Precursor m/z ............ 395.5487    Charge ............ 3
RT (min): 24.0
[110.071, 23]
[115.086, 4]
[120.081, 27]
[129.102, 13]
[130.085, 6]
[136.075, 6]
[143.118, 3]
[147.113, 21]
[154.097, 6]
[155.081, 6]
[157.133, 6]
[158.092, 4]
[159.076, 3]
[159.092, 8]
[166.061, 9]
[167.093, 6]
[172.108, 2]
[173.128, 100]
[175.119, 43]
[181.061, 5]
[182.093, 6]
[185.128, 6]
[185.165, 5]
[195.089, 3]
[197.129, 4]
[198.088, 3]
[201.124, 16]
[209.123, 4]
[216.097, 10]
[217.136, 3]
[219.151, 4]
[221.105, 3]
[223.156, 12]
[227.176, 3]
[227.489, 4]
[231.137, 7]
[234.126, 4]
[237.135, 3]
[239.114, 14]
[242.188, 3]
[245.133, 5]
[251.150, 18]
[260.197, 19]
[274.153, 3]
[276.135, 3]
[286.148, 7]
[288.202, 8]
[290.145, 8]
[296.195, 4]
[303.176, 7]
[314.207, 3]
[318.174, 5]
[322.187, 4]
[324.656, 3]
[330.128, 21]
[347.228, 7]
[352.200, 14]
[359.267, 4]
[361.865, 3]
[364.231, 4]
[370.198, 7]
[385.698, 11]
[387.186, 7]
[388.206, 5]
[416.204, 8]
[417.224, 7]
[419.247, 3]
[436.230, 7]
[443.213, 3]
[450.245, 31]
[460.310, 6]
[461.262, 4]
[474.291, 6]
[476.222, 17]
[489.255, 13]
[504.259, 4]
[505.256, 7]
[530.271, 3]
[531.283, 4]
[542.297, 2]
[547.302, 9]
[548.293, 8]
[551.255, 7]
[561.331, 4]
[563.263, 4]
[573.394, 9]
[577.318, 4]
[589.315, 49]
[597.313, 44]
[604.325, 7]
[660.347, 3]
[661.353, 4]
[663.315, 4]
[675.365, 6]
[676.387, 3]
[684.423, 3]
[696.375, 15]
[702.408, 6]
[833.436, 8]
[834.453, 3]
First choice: THIHVFFQR
Reliability: 99%
Other contenders: nothing close
PTMs: none
Theoretical neutral mass: 1183.6251 Da
Precursor error: -0.7 ppm
Share of listed intensity explained: 30%
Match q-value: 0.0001
Protein match: UDP-glucuronosyltransferase (UGT1A6, F6RHS8)
Location: 94-102
Organism: Bos taurus
Precursor neutral mass: 1183.624 Da
Stretches of unproven order: none
Peak annotations: immonium H = 110.071, immonium F = 120.081, y1-NH3 = 158.092, y1 = 175.119, b2-H2O = 221.105, b2 = 239.114, b4++ = 245.133, y2-NH3 = 286.148, y2 = 303.176, b3 = 352.200, y8+++ = 361.865, int(HIH) = 388.206, y6++ = 417.224, y3 = 450.245, a4 = 461.262, b4 = 489.255, y8++ = 542.297, y4 = 597.313, y5 = 696.375, y6 = 833.436

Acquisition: Sampled organism(s): Bos taurus. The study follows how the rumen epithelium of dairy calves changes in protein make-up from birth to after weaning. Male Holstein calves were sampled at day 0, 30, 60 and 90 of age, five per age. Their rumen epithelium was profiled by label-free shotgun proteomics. Conditions of this sample: strain: Holstein; material: rumen epithelium. Digestion enzyme: trypsin. Recorded with HCD fragmentation (instrument: Q Exactive HF).